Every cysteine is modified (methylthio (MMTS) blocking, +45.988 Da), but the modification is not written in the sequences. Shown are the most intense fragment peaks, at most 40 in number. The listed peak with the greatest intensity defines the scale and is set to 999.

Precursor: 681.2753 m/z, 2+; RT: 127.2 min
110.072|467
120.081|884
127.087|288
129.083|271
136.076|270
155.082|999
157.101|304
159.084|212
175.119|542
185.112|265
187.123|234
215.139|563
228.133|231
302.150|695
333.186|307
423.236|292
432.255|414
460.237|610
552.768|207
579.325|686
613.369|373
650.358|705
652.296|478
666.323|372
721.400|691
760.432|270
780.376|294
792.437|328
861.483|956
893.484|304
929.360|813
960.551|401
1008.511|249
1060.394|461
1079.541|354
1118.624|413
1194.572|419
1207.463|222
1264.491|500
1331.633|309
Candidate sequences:
1) PGFMCQGGDFTR: 0.99
Molecular formula: C57H84N16O17S3
Calculated mass: 1360.5362 Da
Error: -0.1 ppm
Share of listed intensity explained: 35%
Bonds covered: 7 of 11
Neutral mass: 1360.536 Da
Specificity: one end was not made by the enzyme
Order taken from the database: C5-Q6, G7-D9, F10-T11
Peak labels:
b(2)+ 155.082
imm(F) 120.081
y(8)+ 929.360
b(3)+ 302.150
y(1)+ 175.119
y(11)+ 1264.491
y(6)+ 652.296
y(9)+ 1060.394
y(3)+ 423.236
a(2)+ 127.087
y(10)+ 1207.463

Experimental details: This sample is of Gallus gallus origin. Digest: trypsin. The instrument in this experiment was Q Exactive.